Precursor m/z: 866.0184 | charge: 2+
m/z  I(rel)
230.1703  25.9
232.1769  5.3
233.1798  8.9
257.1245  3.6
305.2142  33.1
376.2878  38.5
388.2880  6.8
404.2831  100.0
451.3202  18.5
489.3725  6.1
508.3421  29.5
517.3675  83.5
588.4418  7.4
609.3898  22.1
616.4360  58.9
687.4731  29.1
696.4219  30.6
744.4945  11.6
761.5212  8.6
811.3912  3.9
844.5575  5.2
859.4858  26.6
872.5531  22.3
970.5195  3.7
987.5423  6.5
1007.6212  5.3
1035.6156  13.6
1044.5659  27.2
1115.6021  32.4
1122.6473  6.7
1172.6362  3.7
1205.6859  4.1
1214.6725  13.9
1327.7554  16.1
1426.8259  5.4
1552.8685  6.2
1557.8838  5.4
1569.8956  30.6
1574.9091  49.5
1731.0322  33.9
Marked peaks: 451.3202 is y1 +K(+304.21); 508.3421 is y2 +G; 609.3898 is y3 +T; 696.4219 is y4 +S; 859.4858 is y5 +Y; 987.5423 is y6 +Q; 1044.5659 is y7 +G; 1115.6021 is y8 +A; 1214.6725 is y9 +V; 1327.7554 is y10 +L; 404.2831 is b1 +(+304.21)-V; 517.3675 is b2 +L; 616.4360 is b3 +V; 687.4731 is b4 +A; 744.4945 is b5 +G; 872.5531 is b6 +Q; 1035.6156 is b7 +Y; 1122.6473 is b8 +S; 970.5195 is y6-NH3; 1205.6859 is b9-H2O; 376.2878 is a1; 489.3725 is a2; 588.4418 is a3; 844.5575 is a6; 1007.6212 is a7; 1731.0322 is prec; 257.1245 is AGQ internal; 305.2142 is intact tag
Matches:
- (+304.21)-VLVAGQYSTGK(+304.21) (prob. 0.99)
Modified residues: a TMTpro tag on the N-terminus and a TMTpro tag on K11
Elemental formula: C66[13C]14H133N15[15N]4O22
Monoisotopic mass: 1730.0224 Da
Mass error: -0.1 ppm
Bond coverage: 10 of 10
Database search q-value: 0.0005
Protein's organism: Homo sapiens
Precursor neutral mass: 1730.022 Da
Termini: one end was not made by the enzyme
Residues whose order the peaks leave open: none

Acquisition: The sample was prepared from Homo sapiens. Protease for the digest: trypsin. The mass spectrometer was Q Exactive HF-X. Where isotope peaks gave a fragment's charge, it was converted to its singly charged m/z.